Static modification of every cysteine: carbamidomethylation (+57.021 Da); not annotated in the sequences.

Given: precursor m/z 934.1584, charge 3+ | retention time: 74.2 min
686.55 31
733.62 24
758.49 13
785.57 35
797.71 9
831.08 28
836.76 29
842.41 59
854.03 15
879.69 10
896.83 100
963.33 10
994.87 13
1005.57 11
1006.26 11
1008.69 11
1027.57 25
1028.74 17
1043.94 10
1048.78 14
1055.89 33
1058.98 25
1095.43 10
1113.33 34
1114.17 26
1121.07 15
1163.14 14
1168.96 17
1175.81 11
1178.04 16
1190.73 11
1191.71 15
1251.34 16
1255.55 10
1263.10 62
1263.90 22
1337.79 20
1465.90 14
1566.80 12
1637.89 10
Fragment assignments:
- 686.55: y6
- 785.57: y7
- 1027.57: y9
- 1190.73: y10
- 1337.79: y11
- 1465.90: y12
- 733.62: y12^2+
- 797.71: y13^2+
- 854.03: y14^2+
- 1055.89: y18^2+
- 1113.33: y19^2+
- 1263.10: y22^2+
- 842.41: y22^3+
- 896.83: y23^3+
- 1008.69: b17^2+
- 1191.71: b21-18^2+
- 1028.74: y9 iso1
Matches: {"IYGNQDTSSQLKKFYNQVSTPLLR": "very strong, 99%"}
Elemental formula: C125H198N34O39
Theoretical neutral mass: 2799.4555 Da
Source protein: Inter-alpha-trypsin inhibitor heavy chain H2 (ITIH2, P19823)
Residues: 476-499
Organism: Homo sapiens
Neutral mass: 2799.453 Da
Stretches of unproven order: G3-Q5, T7-Q10, N16-Q17, S19-R24

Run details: This sample is of Homo sapiens origin. Sample details: material: blood plasma, immunodepleted of 14 abundant proteins. Cleaved with trypsin. Which instrument and fragmentation? LTQ Orbitrap Elite and CID. Low-resolution MS/MS; allow 0.5 m/z on fragment masses.